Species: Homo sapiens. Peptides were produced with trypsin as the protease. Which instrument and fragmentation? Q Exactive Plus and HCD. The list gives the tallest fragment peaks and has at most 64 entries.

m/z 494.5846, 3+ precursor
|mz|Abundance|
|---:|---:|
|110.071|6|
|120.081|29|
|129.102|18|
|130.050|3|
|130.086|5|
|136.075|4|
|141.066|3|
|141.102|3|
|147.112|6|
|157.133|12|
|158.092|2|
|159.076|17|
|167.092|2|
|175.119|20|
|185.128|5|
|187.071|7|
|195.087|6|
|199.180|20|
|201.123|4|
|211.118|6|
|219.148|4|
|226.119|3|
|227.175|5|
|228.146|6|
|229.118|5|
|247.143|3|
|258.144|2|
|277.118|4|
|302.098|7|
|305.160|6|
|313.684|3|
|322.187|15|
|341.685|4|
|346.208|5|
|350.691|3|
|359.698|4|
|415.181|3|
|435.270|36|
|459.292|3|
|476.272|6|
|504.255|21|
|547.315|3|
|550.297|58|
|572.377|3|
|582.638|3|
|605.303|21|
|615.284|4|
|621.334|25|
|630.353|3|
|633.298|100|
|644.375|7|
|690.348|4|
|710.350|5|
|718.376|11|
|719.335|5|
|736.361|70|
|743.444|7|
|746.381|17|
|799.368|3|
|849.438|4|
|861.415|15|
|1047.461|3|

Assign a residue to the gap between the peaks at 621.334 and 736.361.
The spacing comes out at 115.027. That corresponds to asparagine (N) with deamidation, residue mass 115.027.

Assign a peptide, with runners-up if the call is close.
1. ARFEELN[Deamidated]ADLFR [almost certain, 99%]

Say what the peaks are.
b5 = 633.298; y6 = 736.361; y4 = 550.297; y3 = 435.270; immonium F = 120.081; y5 = 621.334; a5 = 605.303; b4 = 504.255; y1 = 175.119; int N[Deamidated]A-CO = 159.076; b6 = 746.381; y2 = 322.187; b7 = 861.415; int N[Deamidated]A = 187.071; int N[Deamidated]AD = 302.098; y2-NH3 = 305.160; b2 = 228.146; b2-NH3 = 211.118; y6-NH3 = 719.335; int LN[Deamidated] = 229.118; int LN[Deamidated]-CO = 201.123; y7 = 849.438; int FE = 277.118; b5-H2O = 615.284; int LN[Deamidated]AD = 415.181; y1-NH3 = 158.092